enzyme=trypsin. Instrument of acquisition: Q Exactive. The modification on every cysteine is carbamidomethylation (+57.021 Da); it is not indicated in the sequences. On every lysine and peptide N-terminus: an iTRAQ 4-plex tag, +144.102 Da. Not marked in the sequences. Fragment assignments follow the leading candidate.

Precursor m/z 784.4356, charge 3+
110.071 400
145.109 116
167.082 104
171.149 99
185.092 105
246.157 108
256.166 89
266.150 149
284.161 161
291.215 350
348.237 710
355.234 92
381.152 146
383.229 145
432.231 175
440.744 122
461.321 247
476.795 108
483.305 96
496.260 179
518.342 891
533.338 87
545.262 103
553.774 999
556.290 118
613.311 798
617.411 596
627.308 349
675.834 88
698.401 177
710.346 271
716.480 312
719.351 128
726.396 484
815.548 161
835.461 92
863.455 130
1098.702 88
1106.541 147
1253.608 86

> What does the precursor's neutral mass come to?
(m/z − 1.00728) × 3 = 2350.285 Da.

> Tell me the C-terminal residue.
Lysine (K).

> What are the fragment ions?
291.215 [y1] | 348.237 [y2] | 461.321 [y3] | 518.342 [y4] | 617.411 [y5] | 716.480 [y6] | 815.548 [y7] | 1098.702 [y10] | 246.157 [b1] | 556.290 [b3] | 613.311 [b4] | 726.396 [b5] | 863.455 [b6] | 432.231 [b6(2+)] | 496.260 [b7(2+)] | 1106.541 [b8] | 553.774 [b8(2+)] | 1253.608 [b9] | 627.308 [b9(2+)] | 675.834 [b10(2+)] | 719.351 [b11(2+)] | 545.262 [b8-NH3(2+)] | 710.346 [b11-H2O(2+)] | 698.401 [a5] | 835.461 [a6] | 167.082 [int(PS-H2O)] | 185.092 [int(PS)] | 256.166 [int(VVG)] | 266.150 [int(PSV-H2O)] | 284.161 [int(PSV)] | 355.234 [int(VVVG)] | 381.152 [int(HQD)] | 383.229 [int(PSVV)] | 110.071 [H immonium] | 145.109 [cleaved tag]

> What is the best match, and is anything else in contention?
TFYGLHQDFPSVVVVGLGK (confidence 0.99)

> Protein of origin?
Cytosol aminopeptidase (Lap3, Q9CPY7), residues 85 to 103.

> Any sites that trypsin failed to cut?
None were missed.

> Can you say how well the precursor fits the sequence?
The calculated m/z comes out at 784.4382, for an error of -3.4 ppm.